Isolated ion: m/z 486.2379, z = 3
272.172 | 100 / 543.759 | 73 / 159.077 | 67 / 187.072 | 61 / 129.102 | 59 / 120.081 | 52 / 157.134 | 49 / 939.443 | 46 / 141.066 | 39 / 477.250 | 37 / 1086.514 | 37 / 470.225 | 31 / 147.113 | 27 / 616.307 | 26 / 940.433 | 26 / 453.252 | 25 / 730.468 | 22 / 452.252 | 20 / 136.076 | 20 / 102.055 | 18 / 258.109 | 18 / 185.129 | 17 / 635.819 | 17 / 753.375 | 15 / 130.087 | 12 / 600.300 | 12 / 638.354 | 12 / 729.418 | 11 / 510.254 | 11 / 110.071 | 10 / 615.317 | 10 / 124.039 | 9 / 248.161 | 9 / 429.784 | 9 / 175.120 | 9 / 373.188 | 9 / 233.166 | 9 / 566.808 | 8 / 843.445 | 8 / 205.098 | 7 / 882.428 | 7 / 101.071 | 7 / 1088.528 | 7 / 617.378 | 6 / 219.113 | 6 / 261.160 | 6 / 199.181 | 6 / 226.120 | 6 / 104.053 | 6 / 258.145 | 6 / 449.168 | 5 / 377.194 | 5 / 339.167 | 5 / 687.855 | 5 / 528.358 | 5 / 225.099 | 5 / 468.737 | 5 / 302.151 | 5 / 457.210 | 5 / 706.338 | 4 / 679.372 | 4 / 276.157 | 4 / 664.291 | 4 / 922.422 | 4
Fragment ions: 147.113 (y1), 276.157 (y2), 510.254 (y4), 638.354 (y5), 753.375 (y6), 377.194 (y6^2), 882.428 (y7), 939.443 (y8), 470.225 (y8^2), 1086.514 (y9), 543.759 (y9^2), 600.300 (y10^2), 635.819 (y11^2), 187.072 (b2), 258.109 (b3), 129.102 (y1-H2O), 130.087 (y1-NH3), 258.145 (y2-H2O), 922.422 (y8-NH3), 159.077 (a2), 157.134 (internal AI-CO), 185.129 (internal AI), 205.098 (internal FG), 233.166 (internal IF-CO), 261.160 (internal IF), 449.168 (internal FGED), 102.055 (imm. E), 120.081 (imm. F)
Best hit: GEAIFGEDKSFEK, 99%
Mods: none; Molecular formula: C65H97N15O23; Precursor mass error: +2.5 ppm; Cleavages seen: 10 of 12; Organism: Cellulophaga lytica; Precursor neutral mass: 1455.692 Da; Stretches of unproven order: G1-E2, S10-F11

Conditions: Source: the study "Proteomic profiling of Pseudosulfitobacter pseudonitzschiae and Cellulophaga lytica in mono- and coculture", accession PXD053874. Organisms in this study: Cellulophaga lytica and Pseudosulfitobacter pseudonitzschiae. The proteins underwent trypsin digestion. The spectra come from Orbitrap Exploris 480, and fragmentation was by HCD.